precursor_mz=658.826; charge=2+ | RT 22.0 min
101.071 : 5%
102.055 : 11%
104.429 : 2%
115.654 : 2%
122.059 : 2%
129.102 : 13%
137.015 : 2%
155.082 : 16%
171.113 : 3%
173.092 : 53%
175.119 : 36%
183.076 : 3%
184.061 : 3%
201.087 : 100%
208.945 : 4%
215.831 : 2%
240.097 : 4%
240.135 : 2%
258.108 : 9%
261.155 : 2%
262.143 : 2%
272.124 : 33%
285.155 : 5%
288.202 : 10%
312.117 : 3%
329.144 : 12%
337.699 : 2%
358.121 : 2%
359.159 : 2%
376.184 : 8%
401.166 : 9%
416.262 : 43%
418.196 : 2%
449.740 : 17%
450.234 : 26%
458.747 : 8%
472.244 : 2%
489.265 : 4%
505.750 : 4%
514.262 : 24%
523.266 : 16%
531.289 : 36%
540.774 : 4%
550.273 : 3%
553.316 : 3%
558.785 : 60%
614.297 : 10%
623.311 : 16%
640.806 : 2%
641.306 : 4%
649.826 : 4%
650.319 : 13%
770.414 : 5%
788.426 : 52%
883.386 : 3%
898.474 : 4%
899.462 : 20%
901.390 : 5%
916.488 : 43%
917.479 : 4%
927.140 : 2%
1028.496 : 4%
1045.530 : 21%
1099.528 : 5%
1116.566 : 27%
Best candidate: AEAEQEKDQLR
Assignment confidence: 99%
Mods: none
Chemical formula: C53H89N17O22
Intensity explained: 87%
Protein: Optineurin (OPTN, Q96CV9)
Protein positions: 134-144
Taxon: Homo sapiens
Stretches of unproven order: E6-K7
Assigned peaks:
* 101.07 = imm. Q
* 102.06 = imm. E
* 173.09 = a2
* 175.12 = y1
* 183.08 = b2-H2O
* 201.09 = b2
* 240.10 = internal EQ-H2O
* 258.11 = internal EQ
* 272.12 = b3
* 288.20 = y2
* 329.14 = internal AEQ
* 401.17 = b4
* 416.26 = y3
* 449.74 = y7-H2O++
* 450.23 = y7-NH3++
* 458.75 = y7++
* 514.26 = y4-NH3
* 523.27 = y8++
* 531.29 = y4
* 550.27 = y9-NH3++
* 558.79 = y9++
* 614.30 = y10-H2O++
* 623.31 = y10++
* 649.83 = parent-H2O++
* 650.32 = parent-NH3++
* 770.41 = y6-H2O
* 788.43 = y6
* 883.39 = b8-H2O
* 898.47 = y7-H2O
* 899.46 = y7-NH3
* 901.39 = b8
* 916.49 = y7
* 1028.50 = y8-NH3
* 1045.53 = y8
* 1099.53 = y9-NH3
* 1116.57 = y9

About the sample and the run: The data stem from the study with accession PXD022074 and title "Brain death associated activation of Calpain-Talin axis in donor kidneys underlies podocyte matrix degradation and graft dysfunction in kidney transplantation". Organism(s): Homo sapiens. Recorded for this sample: run type: fraction series; material: kidney cortex biopsy, pooled; fraction: gel slice 10. The digest was prepared with trypsin. These spectra were measured on Q Exactive HF.